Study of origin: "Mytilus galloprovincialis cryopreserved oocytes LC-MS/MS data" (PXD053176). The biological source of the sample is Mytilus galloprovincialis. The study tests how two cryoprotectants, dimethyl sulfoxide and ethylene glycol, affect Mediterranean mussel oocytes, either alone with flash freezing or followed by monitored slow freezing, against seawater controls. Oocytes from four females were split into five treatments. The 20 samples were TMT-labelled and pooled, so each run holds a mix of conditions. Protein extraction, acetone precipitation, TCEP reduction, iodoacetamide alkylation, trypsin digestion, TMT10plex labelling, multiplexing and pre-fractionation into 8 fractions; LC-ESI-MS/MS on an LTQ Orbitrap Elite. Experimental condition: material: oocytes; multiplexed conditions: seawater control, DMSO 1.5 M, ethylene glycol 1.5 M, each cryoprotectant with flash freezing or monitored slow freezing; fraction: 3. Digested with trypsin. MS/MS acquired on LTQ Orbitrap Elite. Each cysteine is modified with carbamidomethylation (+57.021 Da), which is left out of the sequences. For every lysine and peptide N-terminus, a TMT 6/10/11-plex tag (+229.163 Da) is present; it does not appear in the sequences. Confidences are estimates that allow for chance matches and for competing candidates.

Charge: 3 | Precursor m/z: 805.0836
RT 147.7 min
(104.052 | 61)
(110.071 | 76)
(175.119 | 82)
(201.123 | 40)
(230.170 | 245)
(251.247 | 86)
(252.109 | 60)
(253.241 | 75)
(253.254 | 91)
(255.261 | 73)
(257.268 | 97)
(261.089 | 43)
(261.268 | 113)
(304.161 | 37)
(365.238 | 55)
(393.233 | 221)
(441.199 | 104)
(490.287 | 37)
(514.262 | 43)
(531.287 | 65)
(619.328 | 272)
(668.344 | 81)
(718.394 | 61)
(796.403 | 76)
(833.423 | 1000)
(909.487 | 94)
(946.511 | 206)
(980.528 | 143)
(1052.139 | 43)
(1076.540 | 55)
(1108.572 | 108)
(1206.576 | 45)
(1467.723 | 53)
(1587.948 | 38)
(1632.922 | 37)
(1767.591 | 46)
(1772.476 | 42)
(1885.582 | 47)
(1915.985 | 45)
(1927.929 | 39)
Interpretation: YPEVDIMEVQALQHNIER
How sure: firm
Also possible: -
PTMs: only the fixed ones
Molecular formula: C103[13C]4H170N27[15N]O33S
Monoisotopic mass: 2412.2310 Da
Intensity explained: 77%
Bond coverage: 15 of 17
Taxon: Mytilus galloprovincialis
Observed mass: 2412.229 Da
Assigned peaks: y1 (175.119), y2 (304.161), y4 (531.287), y5 (668.344), y6 (796.403), y7 (909.487), y8 (980.528), y9 (1108.572), y12 (1467.723), b1 (393.233), b2 (490.287), b3 (619.328), b4 (718.394), b5 (833.423), b6 (946.511), b8 (1206.576), y4-NH3 (514.262), a1 (365.238), internal HN (252.109), internal ME (261.089), internal PEVD (441.199), imm(M) (104.052), imm(H) (110.071), intact tag (230.170)